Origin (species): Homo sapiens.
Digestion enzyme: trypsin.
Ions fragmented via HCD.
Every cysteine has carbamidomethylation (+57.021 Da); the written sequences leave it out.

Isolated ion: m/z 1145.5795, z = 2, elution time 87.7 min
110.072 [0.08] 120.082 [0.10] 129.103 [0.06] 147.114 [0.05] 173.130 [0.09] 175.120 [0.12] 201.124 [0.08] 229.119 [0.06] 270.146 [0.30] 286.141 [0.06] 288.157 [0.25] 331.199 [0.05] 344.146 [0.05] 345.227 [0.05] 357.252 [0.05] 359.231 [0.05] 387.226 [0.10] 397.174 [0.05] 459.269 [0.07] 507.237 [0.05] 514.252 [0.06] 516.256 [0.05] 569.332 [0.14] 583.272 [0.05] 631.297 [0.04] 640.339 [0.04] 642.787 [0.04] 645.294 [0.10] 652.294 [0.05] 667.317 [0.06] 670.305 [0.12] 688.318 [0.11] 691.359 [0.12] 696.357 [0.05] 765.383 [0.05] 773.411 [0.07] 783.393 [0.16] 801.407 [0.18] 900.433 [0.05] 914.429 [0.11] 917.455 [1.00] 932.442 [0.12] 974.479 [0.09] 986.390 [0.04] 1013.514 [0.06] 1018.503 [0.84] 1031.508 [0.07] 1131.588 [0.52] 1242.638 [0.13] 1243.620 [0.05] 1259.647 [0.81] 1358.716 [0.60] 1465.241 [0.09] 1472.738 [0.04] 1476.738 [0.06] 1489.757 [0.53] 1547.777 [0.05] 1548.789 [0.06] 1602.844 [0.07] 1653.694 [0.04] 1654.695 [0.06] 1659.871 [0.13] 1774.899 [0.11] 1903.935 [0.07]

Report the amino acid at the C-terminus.
R, that is, arginine.

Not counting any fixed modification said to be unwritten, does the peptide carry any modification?
Nope.

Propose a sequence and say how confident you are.
SSIVEDGLMVQITPETMNGLR
Estimated confidence: 0.99

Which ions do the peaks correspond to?
917.455: y8 | 1018.503: y9 | 1259.647: y11 | 1358.716: y12 | 1489.757: y13 | 1131.588: y10 | 270.146: b3-H2O | 288.157: b3 | 801.407: b8 | 783.393: b8-H2O | 1659.871: y15 | 691.359: y6 | 932.442: b9 | 175.120: y1 | 670.305: b7-H2O | 688.318: b7 | 914.429: b9-H2O | 1774.899: y16 | 387.226: b4 | 173.130: internal-SI-CO | 201.124: internal-SI | 1903.935: y17 | 773.411: a8 | 459.269: y4 | 1602.844: y14 | 1031.508: b10 | 229.119: internal-VE | 286.141: internal-DGL | 359.231: a4 | 344.146: internal-VED | 345.227: y3 | 900.433: y8-NH3 | 631.297: b6 | 1472.738: y13-NH3

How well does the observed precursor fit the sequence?
The calculated m/z comes out at 1145.5745, for an error of +4.4 ppm.

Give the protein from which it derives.
Zinc finger FYVE domain-containing protein 16 (ZFYVE16, Q7Z3T8), residues 1337 to 1357.

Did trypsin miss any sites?
Missed cleavages: none.

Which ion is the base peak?
m/z 917.455 is assigned as y8, that is, the last 8 residues (PETMNGLR), charge 1+.